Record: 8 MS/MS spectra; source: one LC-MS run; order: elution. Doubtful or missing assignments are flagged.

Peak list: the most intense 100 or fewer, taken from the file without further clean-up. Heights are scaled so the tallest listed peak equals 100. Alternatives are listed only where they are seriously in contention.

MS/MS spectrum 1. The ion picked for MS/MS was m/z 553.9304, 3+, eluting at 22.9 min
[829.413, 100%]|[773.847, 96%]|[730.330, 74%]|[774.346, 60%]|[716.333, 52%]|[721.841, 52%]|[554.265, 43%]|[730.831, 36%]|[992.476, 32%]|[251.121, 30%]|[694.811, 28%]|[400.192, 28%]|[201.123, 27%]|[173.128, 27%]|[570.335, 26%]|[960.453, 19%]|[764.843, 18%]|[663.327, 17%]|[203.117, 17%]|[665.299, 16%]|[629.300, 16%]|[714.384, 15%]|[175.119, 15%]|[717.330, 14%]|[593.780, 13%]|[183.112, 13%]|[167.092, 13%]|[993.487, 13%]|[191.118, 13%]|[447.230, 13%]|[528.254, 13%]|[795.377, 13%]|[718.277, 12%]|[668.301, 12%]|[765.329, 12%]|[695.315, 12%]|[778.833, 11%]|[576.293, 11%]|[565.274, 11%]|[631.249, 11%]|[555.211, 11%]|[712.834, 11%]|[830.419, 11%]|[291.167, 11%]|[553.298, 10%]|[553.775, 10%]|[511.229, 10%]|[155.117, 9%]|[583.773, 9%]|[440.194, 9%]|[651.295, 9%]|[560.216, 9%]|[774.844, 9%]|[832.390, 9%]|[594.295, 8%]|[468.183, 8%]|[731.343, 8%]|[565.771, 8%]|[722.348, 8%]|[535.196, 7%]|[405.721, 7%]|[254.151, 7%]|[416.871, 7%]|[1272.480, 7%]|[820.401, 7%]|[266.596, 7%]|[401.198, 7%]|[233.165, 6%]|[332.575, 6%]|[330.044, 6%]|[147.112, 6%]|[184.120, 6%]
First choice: LSASDGHYISTQGE[Dehydrated]GR
Confidence: 0.85
Mods: dehydration on E14; Chemical formula: C69H106N22O26; Mass error: +2.7 ppm; Bonds covered: 13 of 15; Order not shown by the fragments: G13-G15
Fragment matches: 175.119 y1; 400.192 y4; 528.254 y5; 629.300 y6; 716.333 y7; 829.413 y8; 992.476 y9; 565.274 y10^2+; 593.780 y11^2+; 651.295 y12^2+; 694.811 y13^2+; 730.330 y14^2+; 773.847 y15^2+; 201.123 b2; 668.301 b7; 511.229 y5-NH3; 764.843 y15-H2O^2+; 765.329 y15-NH3^2+; 183.112 b2-H2O; 254.151 b3-H2O; 173.128 a2; 401.198 y4 isotope; 565.771 y10^2+ isotope; 695.315 y13^2+ isotope; 717.330 y7 isotope; 730.831 y14^2+ isotope; 774.346 y15^2+ isotope; 774.844 y15^2+ 2nd isotope; 830.419 y8 isotope; 993.487 y9 isotope

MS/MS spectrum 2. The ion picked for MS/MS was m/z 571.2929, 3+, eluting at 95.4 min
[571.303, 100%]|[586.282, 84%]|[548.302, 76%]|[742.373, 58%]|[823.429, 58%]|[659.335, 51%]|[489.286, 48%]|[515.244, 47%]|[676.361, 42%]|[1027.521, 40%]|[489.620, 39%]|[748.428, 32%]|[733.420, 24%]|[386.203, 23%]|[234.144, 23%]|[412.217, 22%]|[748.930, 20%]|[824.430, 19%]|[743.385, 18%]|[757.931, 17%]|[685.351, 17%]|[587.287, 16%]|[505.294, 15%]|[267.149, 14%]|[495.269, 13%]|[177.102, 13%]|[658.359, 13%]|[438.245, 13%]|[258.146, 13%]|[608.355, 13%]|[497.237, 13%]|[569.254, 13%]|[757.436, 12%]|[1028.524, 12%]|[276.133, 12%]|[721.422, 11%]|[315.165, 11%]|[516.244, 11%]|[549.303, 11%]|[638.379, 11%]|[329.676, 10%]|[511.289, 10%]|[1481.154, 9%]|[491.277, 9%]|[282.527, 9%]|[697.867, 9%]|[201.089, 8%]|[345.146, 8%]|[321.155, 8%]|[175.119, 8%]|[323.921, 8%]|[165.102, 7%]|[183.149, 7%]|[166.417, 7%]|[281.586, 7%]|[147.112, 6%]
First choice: [Carbamidomethyl]-ISGAEAVGFFQGSGLSK
Confidence: 0.70
Fragment matches: 147.112 y1; 234.144 y2; 491.277 y5; 548.302 y6; 676.361 y7; 823.429 y8; 412.217 y8^2+; 1027.521 y10; 258.146 b2; 315.165 b3; 386.203 b4; 515.244 b5; 586.282 b6; 685.351 b7; 742.373 b8; 659.335 y7-NH3; 329.676 y7-H2O^2+; 497.237 b5-H2O; 201.089 internal-AE; 276.133 internal-FQ; 516.244 b5 isotope; 549.303 y6 isotope; 587.287 b6 isotope; 824.430 y8 isotope; 1028.524 y10 isotope

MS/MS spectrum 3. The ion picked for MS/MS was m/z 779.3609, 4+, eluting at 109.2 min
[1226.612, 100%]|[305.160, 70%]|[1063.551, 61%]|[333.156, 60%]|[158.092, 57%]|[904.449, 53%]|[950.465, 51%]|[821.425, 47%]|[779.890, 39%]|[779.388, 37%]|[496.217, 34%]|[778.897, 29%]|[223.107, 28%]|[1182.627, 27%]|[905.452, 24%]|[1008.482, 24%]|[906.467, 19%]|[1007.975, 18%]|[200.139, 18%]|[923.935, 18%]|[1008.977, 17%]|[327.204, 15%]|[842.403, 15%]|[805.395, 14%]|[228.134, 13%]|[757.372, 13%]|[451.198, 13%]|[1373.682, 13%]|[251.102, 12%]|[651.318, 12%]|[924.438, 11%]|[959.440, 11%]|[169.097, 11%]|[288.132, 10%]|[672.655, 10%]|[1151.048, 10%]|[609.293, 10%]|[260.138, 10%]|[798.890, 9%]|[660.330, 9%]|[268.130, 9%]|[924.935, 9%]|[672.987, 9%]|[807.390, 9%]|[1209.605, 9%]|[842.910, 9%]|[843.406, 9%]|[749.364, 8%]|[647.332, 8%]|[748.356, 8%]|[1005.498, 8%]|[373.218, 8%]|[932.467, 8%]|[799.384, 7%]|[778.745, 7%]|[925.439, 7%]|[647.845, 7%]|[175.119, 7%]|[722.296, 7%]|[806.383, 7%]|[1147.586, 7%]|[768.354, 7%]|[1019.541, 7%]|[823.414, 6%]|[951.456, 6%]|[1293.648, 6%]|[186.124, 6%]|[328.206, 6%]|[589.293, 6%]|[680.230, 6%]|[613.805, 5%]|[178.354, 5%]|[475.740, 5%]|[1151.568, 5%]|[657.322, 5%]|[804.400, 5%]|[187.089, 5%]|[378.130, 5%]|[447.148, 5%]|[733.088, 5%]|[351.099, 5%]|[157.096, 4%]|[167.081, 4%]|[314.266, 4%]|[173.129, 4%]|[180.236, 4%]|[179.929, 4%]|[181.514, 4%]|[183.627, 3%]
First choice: SYFDDSVPSTPAYSTSDFGGKPFASETPR picked at isotope +1
Confidence: 0.99
Mods: none; Chemical formula: C139H197N33O49; Bonds covered: 14 of 28; Order not shown by the fragments: S1-Y2, F3-T10, S16-D17, F18-K21, S25-E26, T27-P28
Fragment matches: 175.119 y1; 373.218 y3; 589.293 y5; 660.330 y6; 807.390 y7; 904.449 y8; 1293.648 y12; 647.332 y12^2+; 748.356 y14^2+; 798.890 y15^2+; 842.403 y16^2+; 923.935 y17^2+; 959.440 y18^2+; 1007.975 y19^2+; 251.102 b2; 158.092 y1-NH3; 223.107 a2; 378.130 internal-FDD; 799.384 y15^2+ isotope; 842.910 y16^2+ isotope; 843.406 y16^2+ 2nd isotope; 905.452 y8 isotope; 924.438 y17^2+ isotope; 924.935 y17^2+ 2nd isotope; 925.439 y17^2+ 3rd isotope; 1008.482 y19^2+ isotope; 1008.977 y19^2+ 2nd isotope

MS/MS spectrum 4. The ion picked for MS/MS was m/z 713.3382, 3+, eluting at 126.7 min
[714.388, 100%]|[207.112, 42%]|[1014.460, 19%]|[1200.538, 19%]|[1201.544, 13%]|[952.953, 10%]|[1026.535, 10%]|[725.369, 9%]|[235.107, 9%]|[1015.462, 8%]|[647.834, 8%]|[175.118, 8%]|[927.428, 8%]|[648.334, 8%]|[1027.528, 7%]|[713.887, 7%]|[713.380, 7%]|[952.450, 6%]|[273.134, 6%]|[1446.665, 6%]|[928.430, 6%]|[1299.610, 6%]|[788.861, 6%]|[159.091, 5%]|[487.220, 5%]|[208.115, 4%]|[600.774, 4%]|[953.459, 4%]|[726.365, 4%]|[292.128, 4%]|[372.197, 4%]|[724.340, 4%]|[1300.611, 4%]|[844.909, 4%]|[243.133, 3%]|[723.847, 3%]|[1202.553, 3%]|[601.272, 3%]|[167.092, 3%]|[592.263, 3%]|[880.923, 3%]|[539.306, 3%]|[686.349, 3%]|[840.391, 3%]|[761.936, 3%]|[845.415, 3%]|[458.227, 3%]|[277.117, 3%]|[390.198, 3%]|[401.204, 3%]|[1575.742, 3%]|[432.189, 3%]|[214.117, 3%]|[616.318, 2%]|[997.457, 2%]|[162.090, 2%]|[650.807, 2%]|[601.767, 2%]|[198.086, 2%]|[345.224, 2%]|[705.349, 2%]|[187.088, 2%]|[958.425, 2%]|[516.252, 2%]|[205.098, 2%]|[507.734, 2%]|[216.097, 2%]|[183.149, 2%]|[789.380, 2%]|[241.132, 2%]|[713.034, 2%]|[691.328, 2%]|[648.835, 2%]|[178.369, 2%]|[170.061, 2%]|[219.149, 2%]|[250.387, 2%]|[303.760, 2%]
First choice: SFGSALEFVWSSDGEH[Carbamidomethyl]AVR
Confidence: 0.90
Mods: carbamidomethylation on H16; Chemical formula: C95H136N26O31; Mass error: +2.9 ppm; Bonds covered: 13 of 18; Order not shown by the fragments: S1-F2, S4-A5, L6-E7, G14-E15, A17-V18
Fragment matches: 175.118 y1; 345.224 y3; 539.306 y4; 725.369 y6; 840.391 y7; 927.428 y8; 1014.460 y9; 507.734 y9^2+; 1200.538 y10; 600.774 y10^2+; 1299.610 y11; 1446.665 y12; 723.847 y12^2+; 844.909 y14^2+; 952.450 y17^2+; 235.107 b2; 292.128 b3; 592.263 y10-NH3^2+; 432.189 b5-H2O; 207.112 a2; 198.086 internal-GSA-H2O; 205.098 internal-FG; 216.097 internal-GSA; 243.133 internal-LE; 277.117 internal-EF; 401.204 internal-SALE; 159.091 W immonium; 208.115 a2 isotope; 601.272 y10^2+ isotope; 845.415 y14^2+ isotope; 928.430 y8 isotope; 952.953 y17^2+ isotope; 953.459 y17^2+ 2nd isotope; 1015.462 y9 isotope; 1201.544 y10 isotope; 1202.553 y10 2nd isotope; 1300.611 y11 isotope

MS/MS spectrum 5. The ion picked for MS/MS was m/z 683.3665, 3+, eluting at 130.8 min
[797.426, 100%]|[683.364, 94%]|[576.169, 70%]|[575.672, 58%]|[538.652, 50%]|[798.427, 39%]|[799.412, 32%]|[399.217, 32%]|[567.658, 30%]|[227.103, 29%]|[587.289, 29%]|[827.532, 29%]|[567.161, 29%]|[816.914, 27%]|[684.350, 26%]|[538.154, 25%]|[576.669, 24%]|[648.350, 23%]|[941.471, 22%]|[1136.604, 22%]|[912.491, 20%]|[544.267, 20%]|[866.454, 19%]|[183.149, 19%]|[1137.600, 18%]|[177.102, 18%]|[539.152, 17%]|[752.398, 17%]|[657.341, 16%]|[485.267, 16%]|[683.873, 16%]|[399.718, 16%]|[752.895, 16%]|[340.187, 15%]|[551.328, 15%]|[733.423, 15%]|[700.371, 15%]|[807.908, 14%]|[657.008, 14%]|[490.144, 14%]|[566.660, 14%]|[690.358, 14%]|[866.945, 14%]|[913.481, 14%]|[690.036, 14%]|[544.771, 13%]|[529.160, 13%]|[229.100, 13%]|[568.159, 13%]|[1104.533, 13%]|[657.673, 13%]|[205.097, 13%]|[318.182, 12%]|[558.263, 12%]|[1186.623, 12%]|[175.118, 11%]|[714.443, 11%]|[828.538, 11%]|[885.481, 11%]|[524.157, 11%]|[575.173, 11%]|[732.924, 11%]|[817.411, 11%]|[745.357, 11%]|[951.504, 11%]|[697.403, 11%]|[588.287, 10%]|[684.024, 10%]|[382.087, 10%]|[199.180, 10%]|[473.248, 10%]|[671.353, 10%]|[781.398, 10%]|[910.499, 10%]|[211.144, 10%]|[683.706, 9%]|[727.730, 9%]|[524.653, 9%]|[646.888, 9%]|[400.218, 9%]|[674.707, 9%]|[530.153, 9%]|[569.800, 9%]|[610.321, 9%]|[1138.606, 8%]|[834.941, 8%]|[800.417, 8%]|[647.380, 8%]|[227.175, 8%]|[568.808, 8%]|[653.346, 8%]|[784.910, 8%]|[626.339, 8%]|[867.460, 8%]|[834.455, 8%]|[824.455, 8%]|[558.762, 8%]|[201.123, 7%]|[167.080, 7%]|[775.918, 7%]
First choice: ELK[Glutaryl]WQIPEIPLNGSPGR
Confidence: 0.80
Fragment matches: 175.118 y1; 473.248 y5; 587.289 y6; 700.371 y7; 797.426 y8; 399.217 y8^2+; 910.499 y9; 1136.604 y11; 568.808 y11^2+; 485.267 b3; 671.353 b4; 799.412 b5; 912.491 b6; 569.800 b8^2+; 626.339 b9^2+; 951.504 y16-NH3^2+; 781.398 b5-H2O; 683.364 p^3+; 340.187 internal-IPE; 399.718 y8^2+ isotope; 400.218 y8^2+ 2nd isotope; 588.287 y6 isotope; 798.427 y8 isotope; 800.417 b5 isotope; 1137.600 y11 isotope; 1138.606 y11 2nd isotope

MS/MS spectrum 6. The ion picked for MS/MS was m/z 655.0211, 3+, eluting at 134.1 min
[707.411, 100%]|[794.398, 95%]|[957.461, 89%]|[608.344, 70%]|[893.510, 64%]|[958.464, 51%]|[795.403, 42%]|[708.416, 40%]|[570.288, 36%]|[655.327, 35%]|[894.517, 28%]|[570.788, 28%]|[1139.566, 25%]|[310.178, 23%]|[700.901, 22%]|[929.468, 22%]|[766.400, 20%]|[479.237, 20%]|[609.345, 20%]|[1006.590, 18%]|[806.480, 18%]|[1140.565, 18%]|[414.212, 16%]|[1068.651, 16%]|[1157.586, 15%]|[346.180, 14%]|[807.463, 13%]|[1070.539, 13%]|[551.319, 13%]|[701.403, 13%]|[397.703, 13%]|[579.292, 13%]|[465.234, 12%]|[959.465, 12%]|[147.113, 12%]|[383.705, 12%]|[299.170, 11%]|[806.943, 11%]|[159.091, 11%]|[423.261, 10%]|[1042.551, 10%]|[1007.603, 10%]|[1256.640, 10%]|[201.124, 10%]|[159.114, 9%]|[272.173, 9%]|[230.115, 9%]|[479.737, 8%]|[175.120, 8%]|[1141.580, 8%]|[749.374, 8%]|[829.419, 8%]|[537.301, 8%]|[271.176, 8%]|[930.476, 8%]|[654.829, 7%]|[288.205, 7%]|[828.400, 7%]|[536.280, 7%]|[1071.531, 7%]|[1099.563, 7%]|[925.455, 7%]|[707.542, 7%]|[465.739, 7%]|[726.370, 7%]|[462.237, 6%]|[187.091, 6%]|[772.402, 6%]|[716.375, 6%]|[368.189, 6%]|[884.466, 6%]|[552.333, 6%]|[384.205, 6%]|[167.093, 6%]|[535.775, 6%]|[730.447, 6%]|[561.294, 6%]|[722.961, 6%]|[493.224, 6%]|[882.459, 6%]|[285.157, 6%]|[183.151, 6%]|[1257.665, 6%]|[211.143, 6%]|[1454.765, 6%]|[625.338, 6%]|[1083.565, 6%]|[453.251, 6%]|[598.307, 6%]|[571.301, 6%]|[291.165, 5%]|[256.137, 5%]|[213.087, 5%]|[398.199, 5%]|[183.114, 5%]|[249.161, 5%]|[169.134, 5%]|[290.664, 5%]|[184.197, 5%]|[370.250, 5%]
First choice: [Carbamidomethyl]-AERPPWYLSVVGGALYK
Confidence: 0.40
Could also be: AE[Carbamidomethyl]RPPWYLSVVGGALYK (0.30)
Fragment matches, assuming the first: 147.113 y1; 310.178 y2; 423.261 y3; 551.319 y5; 608.344 y6; 707.411 y7; 806.480 y8; 893.510 y9; 1006.590 y10; 414.212 b3; 256.137 b4^2+; 794.398 b6; 397.703 b6^2+; 957.461 b7; 479.237 b7^2+; 1070.539 b8; 535.775 b8^2+; 1157.586 b9; 579.292 b9^2+; 1256.640 b10; 1139.566 b9-H2O; 570.288 b9-H2O^2+; 726.370 b13-H2O^2+; 230.115 a2; 766.400 a6; 929.468 a7; 1042.551 a8; 183.114 internal-LS-H2O; 201.124 internal-LS; 285.157 internal-VGGA; 299.170 internal-GGAL; 159.091 W immonium; 479.737 b7^2+ isotope; 536.280 b8^2+ isotope; 570.788 b9-H2O^2+ isotope; 609.345 y6 isotope; 708.416 y7 isotope; 795.403 b6 isotope; 894.517 y9 isotope; 930.476 a7 isotope; 958.464 b7 isotope; 959.465 b7 2nd isotope; 1140.565 b9-H2O isotope

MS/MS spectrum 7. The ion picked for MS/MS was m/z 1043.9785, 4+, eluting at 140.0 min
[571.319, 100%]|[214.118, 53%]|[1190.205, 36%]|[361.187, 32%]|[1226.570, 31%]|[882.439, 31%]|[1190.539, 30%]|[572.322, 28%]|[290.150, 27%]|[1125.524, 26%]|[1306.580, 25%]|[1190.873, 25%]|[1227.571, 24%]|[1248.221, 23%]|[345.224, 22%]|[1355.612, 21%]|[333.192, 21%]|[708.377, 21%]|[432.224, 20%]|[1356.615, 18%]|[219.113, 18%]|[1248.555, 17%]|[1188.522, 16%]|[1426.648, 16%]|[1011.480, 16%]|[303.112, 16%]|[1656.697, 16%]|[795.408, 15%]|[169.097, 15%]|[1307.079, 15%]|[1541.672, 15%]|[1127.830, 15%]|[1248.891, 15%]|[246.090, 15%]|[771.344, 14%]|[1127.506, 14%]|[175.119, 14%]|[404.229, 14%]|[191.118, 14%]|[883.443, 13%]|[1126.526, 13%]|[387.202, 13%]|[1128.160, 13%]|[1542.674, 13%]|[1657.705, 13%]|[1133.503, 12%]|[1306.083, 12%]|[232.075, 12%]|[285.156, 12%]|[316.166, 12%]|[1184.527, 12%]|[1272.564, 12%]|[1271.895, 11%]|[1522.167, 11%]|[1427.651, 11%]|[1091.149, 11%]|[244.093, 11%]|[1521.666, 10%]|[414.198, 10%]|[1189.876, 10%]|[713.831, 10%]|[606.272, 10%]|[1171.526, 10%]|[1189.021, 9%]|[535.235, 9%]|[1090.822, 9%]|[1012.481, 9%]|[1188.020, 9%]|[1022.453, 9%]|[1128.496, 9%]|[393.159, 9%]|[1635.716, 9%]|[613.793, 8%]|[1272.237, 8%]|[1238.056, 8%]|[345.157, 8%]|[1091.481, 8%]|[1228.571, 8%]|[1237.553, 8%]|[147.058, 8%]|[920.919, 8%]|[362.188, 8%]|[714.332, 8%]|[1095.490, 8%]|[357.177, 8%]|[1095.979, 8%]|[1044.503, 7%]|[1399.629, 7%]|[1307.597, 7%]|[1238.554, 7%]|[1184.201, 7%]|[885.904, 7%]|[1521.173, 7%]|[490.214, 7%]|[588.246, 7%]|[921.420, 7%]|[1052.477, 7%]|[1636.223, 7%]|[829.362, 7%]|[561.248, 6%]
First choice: not identified

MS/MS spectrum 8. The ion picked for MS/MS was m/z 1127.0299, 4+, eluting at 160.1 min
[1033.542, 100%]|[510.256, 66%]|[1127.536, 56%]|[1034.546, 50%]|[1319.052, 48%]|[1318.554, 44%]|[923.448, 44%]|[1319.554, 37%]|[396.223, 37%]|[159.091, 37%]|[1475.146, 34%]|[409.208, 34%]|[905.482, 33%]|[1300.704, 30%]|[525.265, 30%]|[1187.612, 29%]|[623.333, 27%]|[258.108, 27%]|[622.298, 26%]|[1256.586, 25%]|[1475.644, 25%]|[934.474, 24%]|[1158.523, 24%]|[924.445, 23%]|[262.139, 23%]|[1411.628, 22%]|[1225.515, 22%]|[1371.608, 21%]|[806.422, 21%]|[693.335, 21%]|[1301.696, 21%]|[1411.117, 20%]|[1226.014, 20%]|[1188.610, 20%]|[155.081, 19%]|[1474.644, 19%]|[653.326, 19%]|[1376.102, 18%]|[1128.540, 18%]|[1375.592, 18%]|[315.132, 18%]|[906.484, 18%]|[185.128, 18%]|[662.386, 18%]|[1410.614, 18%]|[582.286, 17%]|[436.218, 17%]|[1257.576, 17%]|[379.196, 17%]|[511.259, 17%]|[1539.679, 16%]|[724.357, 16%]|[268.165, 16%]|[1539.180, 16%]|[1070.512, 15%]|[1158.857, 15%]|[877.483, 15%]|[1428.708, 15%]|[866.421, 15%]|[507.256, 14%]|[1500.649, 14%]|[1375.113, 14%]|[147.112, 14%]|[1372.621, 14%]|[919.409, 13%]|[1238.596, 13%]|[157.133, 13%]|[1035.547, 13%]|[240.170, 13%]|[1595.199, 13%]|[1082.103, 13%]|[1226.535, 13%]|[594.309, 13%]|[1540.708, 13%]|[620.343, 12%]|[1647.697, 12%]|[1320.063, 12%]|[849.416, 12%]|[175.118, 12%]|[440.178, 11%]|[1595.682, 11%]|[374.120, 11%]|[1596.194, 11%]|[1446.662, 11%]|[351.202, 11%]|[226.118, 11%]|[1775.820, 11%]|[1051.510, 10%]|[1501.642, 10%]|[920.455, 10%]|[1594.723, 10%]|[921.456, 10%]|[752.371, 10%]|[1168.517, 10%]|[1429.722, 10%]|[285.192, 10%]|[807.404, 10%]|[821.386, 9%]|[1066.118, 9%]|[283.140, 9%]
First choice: ALVD[Dehydrated]LPAGWQPGIQEGAALWDEEWDKFEDEGFGNEITFDK
Confidence: 0.80
Fragment matches: 147.112 y1; 262.139 y2; 409.208 y3; 510.256 y4; 623.333 y5; 752.371 y6; 866.421 y7; 923.448 y8; 1070.512 y9; 1256.586 y11; 1371.608 y12; 1500.649 y13; 1647.697 y14; 1775.820 y15; 1225.515 y20^2+; 1318.554 y21^2+; 1375.113 y22^2+; 1410.614 y23^2+; 1474.644 y25^2+; 1539.180 y26^2+; 185.128 b2; 662.386 b7; 905.482 b9; 1033.542 b10; 1187.612 b12; 1300.704 b13; 157.133 a2; 155.081 internal-PG; 226.118 internal-QP; 258.108 internal-QE; 268.165 internal-PGI; 283.140 internal-QPG; 315.132 internal-QEG; 374.120 internal-DEE; 379.196 internal-D[Dehydrated]LPA; 396.223 internal-QPGI; 525.265 internal-PGIQE; 582.286 internal-PGIQEG; 159.091 W immonium; 511.259 y4 isotope; 906.484 b9 isotope; 924.445 y8 isotope; 1034.546 b10 isotope; 1035.547 b10 2nd isotope; 1188.610 b12 isotope; 1226.014 y20^2+ isotope; 1301.696 b13 isotope; 1319.052 y21^2+ isotope; 1319.554 y21^2+ 2nd isotope; 1320.063 y21^2+ 3rd isotope; 1372.621 y12 isotope; 1411.117 y23^2+ isotope; 1411.628 y23^2+ 2nd isotope; 1475.146 y25^2+ isotope; 1475.644 y25^2+ 2nd isotope; 1501.642 y13 isotope; 1539.679 y26^2+ isotope

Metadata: The sample was obtained from Arabidopsis thaliana. The enzyme used for digestion was trypsin.